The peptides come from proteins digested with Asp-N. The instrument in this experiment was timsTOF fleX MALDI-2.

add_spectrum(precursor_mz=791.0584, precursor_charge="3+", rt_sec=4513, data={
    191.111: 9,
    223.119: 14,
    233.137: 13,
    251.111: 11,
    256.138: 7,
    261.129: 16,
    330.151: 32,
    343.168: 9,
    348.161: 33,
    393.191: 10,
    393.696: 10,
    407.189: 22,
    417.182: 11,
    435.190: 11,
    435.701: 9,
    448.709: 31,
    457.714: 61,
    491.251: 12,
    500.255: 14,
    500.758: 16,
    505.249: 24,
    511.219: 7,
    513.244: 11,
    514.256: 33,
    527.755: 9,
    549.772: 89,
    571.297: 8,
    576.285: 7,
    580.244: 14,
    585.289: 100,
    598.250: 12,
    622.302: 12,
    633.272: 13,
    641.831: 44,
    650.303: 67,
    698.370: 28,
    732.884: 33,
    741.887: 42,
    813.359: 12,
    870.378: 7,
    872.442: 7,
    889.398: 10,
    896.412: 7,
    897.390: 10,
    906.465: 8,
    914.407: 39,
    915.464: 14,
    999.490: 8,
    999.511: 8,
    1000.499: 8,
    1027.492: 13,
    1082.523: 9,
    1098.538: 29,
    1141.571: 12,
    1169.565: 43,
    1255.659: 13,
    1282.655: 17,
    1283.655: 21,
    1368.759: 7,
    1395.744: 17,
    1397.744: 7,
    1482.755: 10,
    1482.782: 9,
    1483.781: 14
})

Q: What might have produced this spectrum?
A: DSGPRHYTIAALLSPYSYSTTA
How sure: near certain

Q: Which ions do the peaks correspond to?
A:
585.289: b11^2+
549.772: b10^2+
650.303: b6
457.714: b8^2+
641.831: b12^2+
1169.565: b11
741.887: b14^2+
914.407: b8
732.884: b14-H2O^2+
514.256: b9^2+
448.709: b8-H2O^2+
1098.538: b10
698.370: b13^2+
505.249: b9-H2O^2+
407.189: b7^2+
1283.655: b12 isotope
1395.744: b13
1282.655: b12
1483.781: b14 isotope
915.464: b17^2+
1027.492: b9
633.272: b6-NH3
1141.571: b21^2+
598.250: int(PYSYS)
813.359: b7
513.244: b5
435.190: int(SPYS)
889.398: y8
897.390: b8-NH3
1082.523: b20-NH3^2+
1482.782: b14
999.511: y18-NH3^2+
906.465: b17-H2O^2+
896.412: b8-H2O
576.285: b11-H2O^2+
511.219: int(PYSY)

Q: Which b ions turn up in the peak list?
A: b5, b6, b7, b8, b9, b10, b11, b12, b13, b14, b17 and b21.

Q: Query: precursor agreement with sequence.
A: A theoretical m/z of 791.0570 puts the error at +1.8 ppm.

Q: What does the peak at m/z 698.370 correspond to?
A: That's b13^2+ at m/z 698.370, in other words the first 13 residues (DSGPRHYTIAALL), charge 2+.

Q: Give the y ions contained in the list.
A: y8.